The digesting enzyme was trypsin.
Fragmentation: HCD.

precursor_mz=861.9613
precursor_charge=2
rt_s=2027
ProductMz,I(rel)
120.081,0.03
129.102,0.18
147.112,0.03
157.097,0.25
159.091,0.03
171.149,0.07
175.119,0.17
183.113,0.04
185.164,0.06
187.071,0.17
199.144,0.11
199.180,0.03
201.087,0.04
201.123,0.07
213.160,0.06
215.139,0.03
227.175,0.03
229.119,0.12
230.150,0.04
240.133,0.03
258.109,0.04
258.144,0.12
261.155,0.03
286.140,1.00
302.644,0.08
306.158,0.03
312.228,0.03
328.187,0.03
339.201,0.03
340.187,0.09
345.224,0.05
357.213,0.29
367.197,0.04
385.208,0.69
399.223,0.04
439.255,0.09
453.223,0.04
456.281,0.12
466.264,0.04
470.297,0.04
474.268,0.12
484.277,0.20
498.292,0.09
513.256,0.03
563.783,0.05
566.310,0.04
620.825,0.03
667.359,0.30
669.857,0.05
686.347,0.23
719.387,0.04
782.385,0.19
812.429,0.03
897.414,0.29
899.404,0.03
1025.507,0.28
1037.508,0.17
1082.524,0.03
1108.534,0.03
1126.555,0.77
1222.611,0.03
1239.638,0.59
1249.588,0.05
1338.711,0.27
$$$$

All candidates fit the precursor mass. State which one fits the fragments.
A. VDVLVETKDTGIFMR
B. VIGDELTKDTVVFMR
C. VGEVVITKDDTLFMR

The answer is C.

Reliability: secure, 99%
Ion assignments: F immonium = 120.081, a2 = 129.102, b2 = 157.097, int VV-CO = 171.149, y1 = 175.119, int VI-CO = 185.164, int GE = 187.071, int VV = 199.144, int EV-CO = 201.123, int VI = 213.160, int IT = 215.139, int EV = 229.119, int TK = 230.150, a3 = 258.144, b3 = 286.140, y2 = 306.158, int VVI = 312.228, int EVV = 328.187, a4 = 357.213, b4-H2O = 367.197, b4 = 385.208, y3 = 453.223, a5 = 456.281, b5-H2O = 466.264, b5 = 484.277, y8++ = 513.256, y9++ = 563.783, y4 = 566.310, y5 = 667.359, y11++ = 669.857, y12++ = 719.387, y6 = 782.385, y14++ = 812.429, y7 = 897.414, y8 = 1025.507, y9-H2O = 1108.534, y9 = 1126.555, y10-NH3 = 1222.611, y10 = 1239.638, y11 = 1338.711